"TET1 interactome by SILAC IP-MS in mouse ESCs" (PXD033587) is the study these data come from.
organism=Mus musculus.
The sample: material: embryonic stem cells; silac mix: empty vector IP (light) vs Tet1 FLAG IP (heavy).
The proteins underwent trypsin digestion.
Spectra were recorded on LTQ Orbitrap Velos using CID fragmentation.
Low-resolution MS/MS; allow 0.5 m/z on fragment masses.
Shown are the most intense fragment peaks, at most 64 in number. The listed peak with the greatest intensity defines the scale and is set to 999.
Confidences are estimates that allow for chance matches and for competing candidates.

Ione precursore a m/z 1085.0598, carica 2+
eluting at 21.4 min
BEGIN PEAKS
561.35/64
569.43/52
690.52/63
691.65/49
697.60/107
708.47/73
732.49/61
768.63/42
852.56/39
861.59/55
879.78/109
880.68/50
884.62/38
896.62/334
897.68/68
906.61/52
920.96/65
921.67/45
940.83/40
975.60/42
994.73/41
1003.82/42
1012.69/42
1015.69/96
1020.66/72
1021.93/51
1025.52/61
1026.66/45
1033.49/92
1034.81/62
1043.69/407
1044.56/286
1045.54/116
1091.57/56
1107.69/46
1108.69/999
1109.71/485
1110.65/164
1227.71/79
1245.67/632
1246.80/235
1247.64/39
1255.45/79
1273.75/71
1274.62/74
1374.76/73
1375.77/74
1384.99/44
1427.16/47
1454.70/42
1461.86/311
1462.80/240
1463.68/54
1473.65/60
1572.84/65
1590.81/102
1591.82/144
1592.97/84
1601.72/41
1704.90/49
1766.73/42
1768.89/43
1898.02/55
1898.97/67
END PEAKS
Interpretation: EAEK(+8)LESEHPDQAQAILSR(+10) 0.99
Theoretical neutral mass: 2168.0828 Da | Mass error: +10.2 ppm | Intensity explained: 67% | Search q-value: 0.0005 | Protein: Spectrin beta chain, non-erythrocytic 1 (Sptbn1, Q62261) | Location: 1018-1036 | Precursor neutral mass: 2168.105 Da
What each peak is: y5 (569.43) | y6 +Q (697.60) | y7 +A (768.63) | y8 +Q (896.62) | y10 +PD (1108.69) | y11 +H (1245.67) | y12 +E (1374.76) | y13 +S (1461.86) | y14 +E (1590.81) | y15²⁺ +L (852.56) | y18²⁺ +AEK(+8) (1020.66) | b6 (708.47) | b11 (1273.75) | b17 (1898.02) | y10-NH3 (1091.57) | y11-H2O (1227.71) | b5-H2O (561.35) | b6-H2O (690.52) | b8-H2O (906.61) | b9-H2O (1043.69) | b13-H2O (1454.70) | a9 (1033.49) | y8 M+1 (897.68) | y10 M+1 (1109.71) | y11 M+1 (1246.80) | y12 M+1 (1375.77) | y13 M+1 (1462.80) | b17 M+1 (1898.97)